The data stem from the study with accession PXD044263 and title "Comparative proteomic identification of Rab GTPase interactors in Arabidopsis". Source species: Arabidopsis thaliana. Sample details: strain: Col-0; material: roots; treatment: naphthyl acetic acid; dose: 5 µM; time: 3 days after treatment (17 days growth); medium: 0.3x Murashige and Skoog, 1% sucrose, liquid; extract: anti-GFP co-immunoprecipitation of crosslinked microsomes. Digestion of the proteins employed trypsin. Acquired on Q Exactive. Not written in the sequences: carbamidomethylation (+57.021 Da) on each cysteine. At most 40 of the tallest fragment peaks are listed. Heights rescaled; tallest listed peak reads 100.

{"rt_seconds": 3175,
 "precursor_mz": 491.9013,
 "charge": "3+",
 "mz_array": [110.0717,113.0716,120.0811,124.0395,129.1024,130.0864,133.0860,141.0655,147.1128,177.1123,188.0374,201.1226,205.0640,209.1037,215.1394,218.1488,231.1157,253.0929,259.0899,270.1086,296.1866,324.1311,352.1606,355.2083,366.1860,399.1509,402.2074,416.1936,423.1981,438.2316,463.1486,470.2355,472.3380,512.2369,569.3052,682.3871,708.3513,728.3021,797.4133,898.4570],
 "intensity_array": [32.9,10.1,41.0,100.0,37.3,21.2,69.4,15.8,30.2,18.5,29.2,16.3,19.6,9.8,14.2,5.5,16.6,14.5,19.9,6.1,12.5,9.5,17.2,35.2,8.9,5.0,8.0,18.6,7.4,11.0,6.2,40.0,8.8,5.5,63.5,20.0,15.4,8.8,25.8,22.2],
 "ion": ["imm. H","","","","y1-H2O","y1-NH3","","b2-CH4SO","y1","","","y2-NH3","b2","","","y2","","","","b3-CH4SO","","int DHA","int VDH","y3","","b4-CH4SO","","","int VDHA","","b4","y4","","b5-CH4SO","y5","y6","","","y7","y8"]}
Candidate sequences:
#1 GM[Oxidation]EELTDIVDHAK: near certain, 99%
Modifications: oxidation on M2
Calculated monoisotopic mass: 1472.6817 Da
Precursor error: +0.2 ppm
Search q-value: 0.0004
Neutral mass: 1472.682 Da